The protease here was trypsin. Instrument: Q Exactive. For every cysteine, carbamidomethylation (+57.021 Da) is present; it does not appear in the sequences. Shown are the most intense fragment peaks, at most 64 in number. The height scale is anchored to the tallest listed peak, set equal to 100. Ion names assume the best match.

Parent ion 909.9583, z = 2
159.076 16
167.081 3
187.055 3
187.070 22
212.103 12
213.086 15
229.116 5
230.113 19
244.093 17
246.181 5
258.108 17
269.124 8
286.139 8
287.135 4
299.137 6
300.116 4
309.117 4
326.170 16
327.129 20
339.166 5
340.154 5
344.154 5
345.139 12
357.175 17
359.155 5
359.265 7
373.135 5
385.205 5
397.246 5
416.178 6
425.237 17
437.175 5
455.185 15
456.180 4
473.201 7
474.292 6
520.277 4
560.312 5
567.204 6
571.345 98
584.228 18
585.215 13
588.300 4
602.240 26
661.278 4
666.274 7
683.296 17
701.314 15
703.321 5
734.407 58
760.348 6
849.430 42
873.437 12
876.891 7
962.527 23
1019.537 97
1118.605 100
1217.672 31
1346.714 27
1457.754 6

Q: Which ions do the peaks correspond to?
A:
- 246.181: y2 +VK
- 359.265: y3 +L
- 474.292: y4 +D
- 571.345: y5 +P
- 734.407: y6 +Y
- 849.430: y7 +D
- 962.527: y8 +I
- 1019.537: y9 +G
- 1118.605: y10 +V
- 1217.672: y11 +V
- 1346.714: y12 +E
- 187.070: b2 +DA
- 244.093: b3 +G
- 345.139: b4 +T
- 473.201: b5 +Q
- 602.240: b6 +E
- 701.314: b7 +V
- 1457.754: y13-NH3
- 327.129: b4-H2O
- 455.185: b5-H2O
- 584.228: b6-H2O
- 585.215: b6-NH3
- 683.296: b7-H2O
- 159.076: a2
- 212.103: int TQ-H2O
- 213.086: int PD
- 229.116: int EV
- 230.113: int TQ
- 258.108: int QE
- 269.124: int GTQ-H2O
- 286.139: int GID
- 287.135: int GTQ
- 326.170: int PDL
- 339.166: int QEV-H2O
- 357.175: int QEV
- 359.155: int TQE
- 385.205: int EVVG
- 416.178: int GTQE
- 425.237: int PDLV

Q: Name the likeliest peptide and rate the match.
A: DAGTQEVVGIDYPDLVK
Certainty: 99%